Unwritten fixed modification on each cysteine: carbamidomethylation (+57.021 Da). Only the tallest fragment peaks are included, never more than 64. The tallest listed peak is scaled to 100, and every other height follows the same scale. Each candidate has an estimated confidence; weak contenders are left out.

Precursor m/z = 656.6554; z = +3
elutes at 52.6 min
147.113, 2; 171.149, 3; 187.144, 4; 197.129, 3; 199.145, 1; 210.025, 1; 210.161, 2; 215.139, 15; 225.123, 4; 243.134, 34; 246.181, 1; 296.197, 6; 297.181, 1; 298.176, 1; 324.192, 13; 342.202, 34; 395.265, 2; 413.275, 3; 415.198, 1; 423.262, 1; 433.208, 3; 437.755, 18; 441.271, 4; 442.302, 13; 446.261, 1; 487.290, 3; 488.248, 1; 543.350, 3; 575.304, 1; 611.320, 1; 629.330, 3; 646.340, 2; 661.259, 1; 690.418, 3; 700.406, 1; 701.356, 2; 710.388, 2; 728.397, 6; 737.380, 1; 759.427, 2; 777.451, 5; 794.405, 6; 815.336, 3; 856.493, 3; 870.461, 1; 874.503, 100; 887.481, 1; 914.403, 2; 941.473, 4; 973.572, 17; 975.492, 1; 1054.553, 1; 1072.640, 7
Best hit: VQGNM[+15.9949]DPGVLFGSQDFIK - 90%
Modified residues: oxidation on M5; Calculated mass: 1966.9459 Da; Mass error: -0.8 ppm; Matched intensity: 6%; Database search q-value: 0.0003; Protein: Uroporphyrinogen decarboxylase (hemE, P54224); Location: 287-304; Observed mass: 1966.944 Da
Marked peaks:
  147.11 y1
  661.26 b6
  737.38 y6
  794.41 y7
  815.34 b8
  914.40 b9
  941.47 y8
  1054.55 y9

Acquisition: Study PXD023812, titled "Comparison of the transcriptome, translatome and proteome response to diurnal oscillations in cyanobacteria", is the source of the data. Species sampled: Synechocystis sp. PCC 6803 substr. GT-I. Enzyme used for proteolysis: trypsin. The instrument was Q Exactive HF, and the fragmentation method was HCD.